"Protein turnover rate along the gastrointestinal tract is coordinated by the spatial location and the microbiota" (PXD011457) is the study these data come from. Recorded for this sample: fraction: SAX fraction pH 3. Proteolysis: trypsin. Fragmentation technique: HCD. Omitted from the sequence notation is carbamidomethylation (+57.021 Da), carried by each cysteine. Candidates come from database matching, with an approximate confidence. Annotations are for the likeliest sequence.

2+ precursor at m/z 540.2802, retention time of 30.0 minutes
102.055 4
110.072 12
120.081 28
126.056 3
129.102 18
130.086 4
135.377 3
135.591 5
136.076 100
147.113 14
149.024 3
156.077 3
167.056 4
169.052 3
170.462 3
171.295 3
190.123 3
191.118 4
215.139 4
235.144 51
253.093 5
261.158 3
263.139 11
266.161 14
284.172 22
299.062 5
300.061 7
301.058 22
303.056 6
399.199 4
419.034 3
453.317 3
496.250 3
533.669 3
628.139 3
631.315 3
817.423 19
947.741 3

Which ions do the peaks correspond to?
110.072 is imm H, 120.081 is imm F, 129.102 is y1-H2O, 130.086 is y1-NH3, 136.076 is imm Y, 147.113 is y1, 235.144 is a2, 253.093 is int. DH, 263.139 is b2, 266.161 is y2-H2O, 284.172 is y2, 399.199 is y3, 817.423 is y7

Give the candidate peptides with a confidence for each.
1. YVFASLDHK (prob. 95%)

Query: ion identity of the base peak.
m/z 136.076 is imm Y: the immonium ion of tyrosine.

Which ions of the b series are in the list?
b2.

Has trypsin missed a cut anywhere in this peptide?
None.

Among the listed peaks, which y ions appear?
y1, y2, y3 and y7.